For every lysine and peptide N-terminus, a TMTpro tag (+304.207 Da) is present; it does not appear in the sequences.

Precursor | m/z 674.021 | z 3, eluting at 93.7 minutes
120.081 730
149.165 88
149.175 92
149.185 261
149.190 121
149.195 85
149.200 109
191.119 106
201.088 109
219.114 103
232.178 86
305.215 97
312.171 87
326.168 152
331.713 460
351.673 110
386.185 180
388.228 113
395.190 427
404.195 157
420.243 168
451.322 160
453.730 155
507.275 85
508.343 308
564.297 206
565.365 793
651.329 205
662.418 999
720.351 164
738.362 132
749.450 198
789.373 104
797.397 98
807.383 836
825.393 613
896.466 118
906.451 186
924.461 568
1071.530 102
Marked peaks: 662.42 (y4) | 807.38 (b6-H2O) | 565.37 (y3) | 120.08 (imm. F) | 825.39 (b6) | 924.46 (b7) | 331.71 (y4 2+) | 508.34 (y2) | 564.30 (b3) | 651.33 (b4) | 749.45 (y5) | 906.45 (b7-H2O) | 420.24 (b1) | 720.35 (b5-H2O) | 451.32 (y1) | 738.36 (b5) | 896.47 (a7) | 201.09 (AE internal) | 191.12 (FA-CO internal) | 219.11 (FA internal) | 1071.53 (b8) | 797.40 (a6) | 305.22 (whole tag) | 507.28 (b2)
Call: DSGSSSVFAESPGGK
Reliability: very high, 99%
PTMs: only the fixed ones | Elemental formula: C74[13C]14H140N18[15N]4O31 | Monoisotopic mass: 2019.0406 Da | Matched intensity: 76% | Cleavages seen: 13 of 14 | Taxon: Mus musculus | Neutral mass: 2019.041 Da | Stretches of unproven order: A9-E10

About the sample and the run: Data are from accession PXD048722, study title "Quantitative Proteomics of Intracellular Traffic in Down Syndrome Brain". Sample organism: Mus musculus. Experimental condition: strain: Ts65Dn x B6C3F1 offspring; material: cerebral cortex synaptic fraction; extract: Triton-insoluble synaptic fraction. The proteins underwent trypsin digestion. The mass spectrometer used for acquisition was Orbitrap Fusion.